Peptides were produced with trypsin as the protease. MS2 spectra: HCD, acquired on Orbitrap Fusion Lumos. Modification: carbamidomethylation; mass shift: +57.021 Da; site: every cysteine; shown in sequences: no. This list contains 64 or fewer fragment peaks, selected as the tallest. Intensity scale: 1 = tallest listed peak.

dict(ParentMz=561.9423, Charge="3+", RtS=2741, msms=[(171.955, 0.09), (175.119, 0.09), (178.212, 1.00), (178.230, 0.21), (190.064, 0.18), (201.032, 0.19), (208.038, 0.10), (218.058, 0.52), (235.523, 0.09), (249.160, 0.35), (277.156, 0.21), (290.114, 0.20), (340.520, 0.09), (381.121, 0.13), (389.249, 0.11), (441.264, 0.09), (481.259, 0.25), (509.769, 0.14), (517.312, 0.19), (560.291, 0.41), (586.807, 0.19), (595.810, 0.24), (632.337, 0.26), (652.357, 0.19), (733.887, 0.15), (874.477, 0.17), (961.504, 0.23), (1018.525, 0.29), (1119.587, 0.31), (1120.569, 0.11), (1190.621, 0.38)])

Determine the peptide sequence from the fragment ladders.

For the precursor at m/z 561.9423 in charge state 3+, the neutral mass is 1682.805 Da.

Beginning at water plus a proton (19.018), read the y ions from the C-terminus:
y1 175.119: +156.101 = R
y3 389.249: +214.130 = a gap, perhaps L/I + T
y4 517.312: +128.063 = Q
y5 632.337: +115.025 = D
y? 874.477: +242.140 = a gap, perhaps E + L/I, or K + N
y? 961.504: +87.027 = S
y? 1018.525: +57.021 = G
y? 1119.587: +101.062 = T
y? 1190.621: +71.034 = A
From the last y ion up to MH+: 493.19 = a gap of unknown composition

b series, reading in from the N-terminus, initial value a proton (1.007):
b2 218.058: +217.051 = a gap, perhaps C(+57.02) + G
b3 381.121: +163.063 = Y

b 381.121 plus y 1190.621 differs from the neutral mass plus two protons by 113.08 = L/I

Together the steps give [gap 217.051]YLATGS[gap 242.140]DQ[gap 214.130]R, with each open stretch written as its mass. L = Leu or Ile.

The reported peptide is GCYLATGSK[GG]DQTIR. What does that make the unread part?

GC[Carbamidomethyl] accounts for the 217.051 gap (calc. 217.052).
K[GG] accounts for the 242.140 gap (calc. 242.138).
TI accounts for the 214.130 gap (calc. 214.132).
Whole peptide: calculated 1682.805 Da, measured 1682.805.

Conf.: 99%
Matched peaks: y1 (175.119); a2 (190.064); b2 (218.058); int(YL-CO) (249.160); int(YL) (277.156); b3 (381.121); y3 (389.249); y7++ (481.259); y8++ (509.769); y4 (517.312); y9++ (560.291); y10-H2O++ (586.807); y10++ (595.810); y5 (632.337); y11++ (652.357); y12++ (733.887); y6 (874.477); y7 (961.504); y8 (1018.525); y9 (1119.587); y10 (1190.621)